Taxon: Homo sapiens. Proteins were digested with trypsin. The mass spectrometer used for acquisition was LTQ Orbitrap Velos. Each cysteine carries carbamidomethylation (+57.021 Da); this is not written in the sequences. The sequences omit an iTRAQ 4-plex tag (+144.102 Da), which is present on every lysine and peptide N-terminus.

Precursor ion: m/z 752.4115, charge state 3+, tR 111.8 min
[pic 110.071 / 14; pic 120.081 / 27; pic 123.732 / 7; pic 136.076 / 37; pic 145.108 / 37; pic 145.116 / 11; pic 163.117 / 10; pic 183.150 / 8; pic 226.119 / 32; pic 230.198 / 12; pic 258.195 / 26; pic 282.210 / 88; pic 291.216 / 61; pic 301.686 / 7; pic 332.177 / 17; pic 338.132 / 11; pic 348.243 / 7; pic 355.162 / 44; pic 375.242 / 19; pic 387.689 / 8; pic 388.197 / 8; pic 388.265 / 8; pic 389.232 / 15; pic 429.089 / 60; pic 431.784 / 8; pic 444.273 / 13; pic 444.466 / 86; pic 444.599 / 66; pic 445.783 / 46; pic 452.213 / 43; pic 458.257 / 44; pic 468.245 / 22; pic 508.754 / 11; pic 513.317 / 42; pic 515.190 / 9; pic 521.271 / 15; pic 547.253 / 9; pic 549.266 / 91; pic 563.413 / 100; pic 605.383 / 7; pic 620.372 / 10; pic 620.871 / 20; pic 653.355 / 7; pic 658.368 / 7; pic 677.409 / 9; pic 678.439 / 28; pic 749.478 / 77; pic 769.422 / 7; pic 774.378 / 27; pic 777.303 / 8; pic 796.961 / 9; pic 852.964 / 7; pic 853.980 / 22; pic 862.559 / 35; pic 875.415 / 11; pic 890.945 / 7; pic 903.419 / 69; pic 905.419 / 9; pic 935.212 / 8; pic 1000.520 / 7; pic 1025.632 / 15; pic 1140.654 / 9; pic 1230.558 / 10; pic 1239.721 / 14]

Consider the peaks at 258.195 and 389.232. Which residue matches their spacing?
That is a gap of 131.037, so it matches methionine (M) (residue mass 131.040).

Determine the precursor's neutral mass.
2254.213 Da [(m/z − 1.00728) × 3].

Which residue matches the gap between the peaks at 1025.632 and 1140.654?
The observed gap, 115.022, agrees with the residue mass of aspartate (D), 115.027.

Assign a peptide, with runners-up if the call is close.
LMCPQEIVDYIADKK (prob. 0.99)

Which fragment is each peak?
Y immonium 136.08, int. PQ 226.12, a1 230.20, b1 258.20, y2++ 282.21, y1 291.22, int. PQE 355.16, y4++ 375.24, b2 389.23, y5++ 431.78, int. PQEI 468.25, y6++ 513.32, int. CPQE 515.19, a3 521.27, b3 549.27, y2 563.41, y3 678.44, y4 749.48, b5 774.38, y12++ 853.98, y5 862.56, b6 903.42, y6 1025.63, y7 1140.65, y8 1239.72

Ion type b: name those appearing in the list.
b1, b2, b3, b5 and b6.